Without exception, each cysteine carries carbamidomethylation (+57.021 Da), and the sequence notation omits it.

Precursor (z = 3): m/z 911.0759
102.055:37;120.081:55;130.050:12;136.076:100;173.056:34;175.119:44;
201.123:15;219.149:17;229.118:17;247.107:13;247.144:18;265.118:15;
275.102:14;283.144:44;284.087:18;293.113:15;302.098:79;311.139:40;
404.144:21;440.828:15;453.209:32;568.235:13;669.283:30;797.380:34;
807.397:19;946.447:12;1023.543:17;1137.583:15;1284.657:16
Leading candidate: DGEYFVEYDGGNTFNILKTDYDR (firm, 99%)
Modified residues: none; Mass error: -1.0 ppm; Bond coverage: 12 of 22; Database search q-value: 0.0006
Matched peaks:
102.06: E immonium
120.08: F immonium
136.08: Y immonium
173.06: b2
175.12: y1
201.12: VE-CO internal
219.15: FV-CO internal
229.12: VE internal
247.14: FV internal
265.12: EY-CO internal
275.10: EY-H2O internal
283.14: YF-CO internal
284.09: b3-H2O
293.11: EY internal
302.10: b3
311.14: YF internal
453.21: y3
568.24: y4
669.28: y5
797.38: y6
807.40: y14++
946.45: y16++
1023.54: y8
1137.58: y9
1284.66: y10

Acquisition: Biological source: Rattus norvegicus. Conditions of this sample: method: nanoLC-MS/MS, data-dependent acquisition, label-free. The digesting enzyme was trypsin.